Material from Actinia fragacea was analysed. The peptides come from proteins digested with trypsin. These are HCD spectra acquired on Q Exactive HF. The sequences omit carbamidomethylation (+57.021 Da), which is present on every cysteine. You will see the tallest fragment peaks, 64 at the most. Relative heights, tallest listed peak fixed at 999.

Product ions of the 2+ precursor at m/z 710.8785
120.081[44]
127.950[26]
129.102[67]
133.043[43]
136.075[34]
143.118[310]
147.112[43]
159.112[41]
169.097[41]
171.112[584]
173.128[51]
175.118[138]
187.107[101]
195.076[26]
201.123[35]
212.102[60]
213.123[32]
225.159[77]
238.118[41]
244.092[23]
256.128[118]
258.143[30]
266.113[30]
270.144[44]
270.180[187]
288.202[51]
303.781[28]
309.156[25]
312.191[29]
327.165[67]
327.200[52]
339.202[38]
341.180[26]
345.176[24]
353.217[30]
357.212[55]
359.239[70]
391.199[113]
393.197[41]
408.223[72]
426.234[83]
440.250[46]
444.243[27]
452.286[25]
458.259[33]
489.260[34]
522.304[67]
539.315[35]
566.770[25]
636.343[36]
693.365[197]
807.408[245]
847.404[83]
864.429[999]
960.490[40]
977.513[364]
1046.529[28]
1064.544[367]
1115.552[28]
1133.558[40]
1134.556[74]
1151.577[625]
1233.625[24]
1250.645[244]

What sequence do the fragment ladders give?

The precursor ion (m/z 710.8785, charge 2+) has a neutral mass of 1419.742 Da.

From the C-terminus, the y series, with water plus one proton (19.018) as its origin:
y1 175.118: +156.100 = R
y2 288.202: +113.084 = L/I
y3 359.239: +71.037 = A
y4 522.304: +163.065 = Y
y5 636.343: +114.039 = N
y6 693.365: +57.022 = G
y7 807.408: +114.043 = N
y8 864.429: +57.021 = G
y9 977.513: +113.084 = L/I
y10 1064.544: +87.031 = S
y11 1151.577: +87.033 = S
y12 1250.645: +99.068 = V
MH+ minus the last y ion: 170.10 = perhaps A + V, or G + L/I (order unknown)

b series, N-terminal residue first, counted from a proton (1.007):
b2 171.112: +170.105 = perhaps A + V, or G + L/I (order unknown)
b3 270.180: +99.068 = V
b4 357.212: +87.032 = S
b5 444.243: +87.031 = S
b 1133.558: +689.315 = a gap that this step does not resolve
End of the b ladder to MH+ - H2O: 269.18 = perhaps L/I + R (order unknown)

What the steps support is [170.105]VSSLGNGNYALR; they leave the rest open. L = Leu or Ile.

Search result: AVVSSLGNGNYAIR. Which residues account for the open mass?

AV weighs 170.106, for the gap of 170.105.
Calculated mass 1419.747 Da; observed 1419.742 Da.

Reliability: 99%
Peak labels:
y1: 175.118
y2: 288.202
y3: 359.239
y4: 522.304
y5: 636.343
y6: 693.365
y7: 807.408
y8: 864.429
y9: 977.513
y9++: 489.260
y10: 1064.544
y11: 1151.577
y12: 1250.645
b2: 171.112
b3: 270.180
b4: 357.212
b5: 444.243
b12: 1133.558
y8-NH3: 847.404
y9-NH3: 960.490
y10-H2O: 1046.529
y11-NH3: 1134.556
y12-NH3: 1233.625
b4-H2O: 339.202
b5-H2O: 426.234
b6-H2O: 539.315
b12-H2O: 1115.552
a2: 143.118
int VS-CO: 159.112
int VS-H2O: 169.097
int SL-CO: 173.128
int VS: 187.107
int SL: 201.123
int SLG: 258.143
int SSLG: 345.176
imm(Y): 136.075